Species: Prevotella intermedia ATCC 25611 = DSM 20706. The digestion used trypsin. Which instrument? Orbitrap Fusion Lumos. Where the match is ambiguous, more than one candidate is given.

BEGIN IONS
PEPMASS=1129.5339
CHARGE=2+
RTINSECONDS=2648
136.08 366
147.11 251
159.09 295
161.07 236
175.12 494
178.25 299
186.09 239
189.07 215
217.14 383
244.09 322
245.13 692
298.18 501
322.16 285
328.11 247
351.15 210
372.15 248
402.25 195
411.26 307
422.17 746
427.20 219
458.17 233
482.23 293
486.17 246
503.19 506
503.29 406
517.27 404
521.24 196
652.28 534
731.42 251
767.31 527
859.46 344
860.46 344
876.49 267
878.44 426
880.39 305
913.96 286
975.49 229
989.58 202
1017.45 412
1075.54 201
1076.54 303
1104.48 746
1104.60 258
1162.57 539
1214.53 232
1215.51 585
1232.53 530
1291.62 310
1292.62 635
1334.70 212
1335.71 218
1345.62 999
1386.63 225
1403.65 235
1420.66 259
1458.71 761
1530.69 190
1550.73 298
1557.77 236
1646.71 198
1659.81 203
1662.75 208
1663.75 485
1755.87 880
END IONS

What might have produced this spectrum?
GMENAPTVILQSHIDMVC[+57.0215]DK
Match probability: 0.99

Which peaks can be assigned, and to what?
147.11,y(1)
161.07,a(2)
186.09,internal NA
189.07,b(2)
244.09,internal EN
298.18,internal PTV
411.26,internal PTVI
422.17,y(3)
486.17,b(5)-NH3
503.19,b(5)
521.24,y(4)
652.28,y(5)
767.31,y(6)
878.44,y(15)++
880.39,y(7)
913.96,y(16)++
1017.45,y(8)
1104.48,y(9)
1214.53,y(10)-H2O
1215.51,y(10)-NH3
1232.53,y(10)
1345.62,y(11)
1458.71,y(12)
1557.77,y(13)
1755.87,y(15)
Likely co-fragmented peptide: IMYWNEQESTDENITNLR, 2+, precursor 1128.51. Ions: y(1) 175.12, b(2) 245.13, y(3) 402.25, y(4) 503.29, y(7) 859.46, y(9) 1075.54, y(10) 1162.57, y(14) 1662.75